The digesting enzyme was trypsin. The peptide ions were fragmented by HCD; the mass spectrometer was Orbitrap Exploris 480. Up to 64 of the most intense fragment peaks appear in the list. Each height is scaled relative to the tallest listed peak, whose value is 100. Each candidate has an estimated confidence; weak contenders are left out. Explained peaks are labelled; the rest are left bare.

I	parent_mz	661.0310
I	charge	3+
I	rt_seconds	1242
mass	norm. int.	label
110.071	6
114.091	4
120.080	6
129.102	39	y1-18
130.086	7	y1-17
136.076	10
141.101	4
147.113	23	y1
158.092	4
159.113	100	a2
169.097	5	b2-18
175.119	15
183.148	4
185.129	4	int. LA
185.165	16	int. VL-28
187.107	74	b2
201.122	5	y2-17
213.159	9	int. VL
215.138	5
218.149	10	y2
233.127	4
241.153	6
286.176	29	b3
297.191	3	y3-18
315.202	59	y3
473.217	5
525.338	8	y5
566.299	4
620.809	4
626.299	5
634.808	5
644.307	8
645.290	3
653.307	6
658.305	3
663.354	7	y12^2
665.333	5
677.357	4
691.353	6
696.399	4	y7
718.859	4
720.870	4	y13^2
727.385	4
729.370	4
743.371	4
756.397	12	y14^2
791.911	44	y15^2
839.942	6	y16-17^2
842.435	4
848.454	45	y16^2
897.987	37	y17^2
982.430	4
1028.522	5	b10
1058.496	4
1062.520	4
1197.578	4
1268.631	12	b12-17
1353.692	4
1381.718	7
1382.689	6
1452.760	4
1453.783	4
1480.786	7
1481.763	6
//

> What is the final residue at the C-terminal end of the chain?
Residue: lysine (K).

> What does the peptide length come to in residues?
Residue count: 19.

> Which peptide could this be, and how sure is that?
SVVLAADRTDEKGNPLPAK (prob. 99%)

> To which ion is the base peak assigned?
The m/z 159.113 peak is a2, meaning the first 2 residues (SV), charge 1+, minus CO.

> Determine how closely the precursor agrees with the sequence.
A theoretical m/z of 661.0286 puts the error at +3.6 ppm.

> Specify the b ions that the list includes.
b2, b3 and b10.